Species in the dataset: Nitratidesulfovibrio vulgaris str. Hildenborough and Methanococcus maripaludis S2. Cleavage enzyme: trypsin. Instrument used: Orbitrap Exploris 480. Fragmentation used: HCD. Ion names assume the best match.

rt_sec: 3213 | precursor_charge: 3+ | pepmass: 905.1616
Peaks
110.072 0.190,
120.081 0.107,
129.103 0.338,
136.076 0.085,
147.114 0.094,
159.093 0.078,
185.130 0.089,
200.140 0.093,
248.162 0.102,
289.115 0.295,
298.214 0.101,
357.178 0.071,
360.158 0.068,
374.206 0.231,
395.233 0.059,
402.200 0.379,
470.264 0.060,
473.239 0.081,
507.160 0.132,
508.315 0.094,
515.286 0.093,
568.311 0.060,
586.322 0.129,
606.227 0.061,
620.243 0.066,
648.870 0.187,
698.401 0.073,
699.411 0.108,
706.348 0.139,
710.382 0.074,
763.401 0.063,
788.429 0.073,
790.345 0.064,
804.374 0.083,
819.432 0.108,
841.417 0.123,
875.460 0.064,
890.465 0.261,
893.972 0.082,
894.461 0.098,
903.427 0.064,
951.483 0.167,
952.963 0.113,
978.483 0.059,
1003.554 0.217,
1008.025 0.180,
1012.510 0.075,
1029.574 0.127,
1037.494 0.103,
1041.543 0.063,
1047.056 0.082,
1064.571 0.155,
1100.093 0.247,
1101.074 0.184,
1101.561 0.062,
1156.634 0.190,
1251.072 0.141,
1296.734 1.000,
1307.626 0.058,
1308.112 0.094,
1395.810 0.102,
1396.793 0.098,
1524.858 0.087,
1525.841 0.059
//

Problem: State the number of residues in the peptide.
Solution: Peptide length = 24 residues.

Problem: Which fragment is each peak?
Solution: 147.114 -> y_1 +K, 788.429 -> y_6, 1029.574 -> y_8 +QL, 1296.734 -> y_11 +PAV, 648.870 -> y_11++, 1395.810 -> y_12 +V, 698.401 -> y_12++, 1524.858 -> y_13 +E, 893.972 -> y_15++ +MM, 951.483 -> y_16++ +D, 1008.025 -> y_17++ +I, 1064.571 -> y_18++ +L, 1100.093 -> y_19++ +A, 1156.634 -> y_20++ +I, 289.115 -> b_3 +SSN, 402.200 -> b_4 +I, 515.286 -> b_5 +I, 586.322 -> b_6 +A, 699.411 -> b_7 +L, 129.103 -> y_1-H2O, 819.432 -> y_14-H2O++, 568.311 -> b_6-H2O, 1041.543 -> b_10-NH3, 374.206 -> a_4, 185.130 -> int. IA, 298.214 -> int. IIA, 360.158 -> int. IDM, 507.160 -> int. DMME

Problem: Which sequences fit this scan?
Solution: SSNIIALIDMMEVPAVQLQEIRDK
Est. probability: 0.90

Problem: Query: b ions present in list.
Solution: b3, b4, b5, b6 and b7.

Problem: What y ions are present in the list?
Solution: y1, y6, y8, y11, y12, y13, y15, y16, y17, y18, y19 and y20.

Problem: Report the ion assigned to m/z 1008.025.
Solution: m/z 1008.025 is identified as y_17++, representing the last 17 residues (IDMMEVPAVQLQEIRDK), charge 2+.